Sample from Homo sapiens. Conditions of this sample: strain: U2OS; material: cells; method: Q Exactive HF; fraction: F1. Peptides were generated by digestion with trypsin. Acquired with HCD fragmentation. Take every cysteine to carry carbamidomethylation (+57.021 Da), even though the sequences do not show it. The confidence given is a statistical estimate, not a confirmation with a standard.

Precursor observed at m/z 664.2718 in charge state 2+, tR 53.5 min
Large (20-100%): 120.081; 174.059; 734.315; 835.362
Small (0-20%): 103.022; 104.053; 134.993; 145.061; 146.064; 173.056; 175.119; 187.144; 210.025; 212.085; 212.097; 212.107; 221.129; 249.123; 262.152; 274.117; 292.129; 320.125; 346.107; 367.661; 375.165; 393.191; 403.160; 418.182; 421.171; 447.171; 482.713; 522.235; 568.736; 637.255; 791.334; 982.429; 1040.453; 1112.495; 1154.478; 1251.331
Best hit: [+43.0058]-MNGFTPDEMSR
Match probability: 99%
Elemental formula: C53H82N16O20S2; Monoisotopic mass: 1326.5333 Da; Precursor error: -3.2 ppm; Explained intensity: 59%; Cleavages seen: 8 of 10; Taxon: Homo sapiens; Observed mass: 1326.529 Da
Ions assigned: y6 (734.32) | y7 (835.36) | immonium F (120.08) | y8 (982.43) | y6^2 (367.66) | y4 (522.24) | y10-NH3^2 (568.74) | y3 (393.19) | int FT (249.12) | immonium M (104.05) | y1 (175.12) | y8-H2O^2 (482.71) | int FT-CO (221.13) | y5 (637.26) | y2 (262.15) | y7^2 (418.18)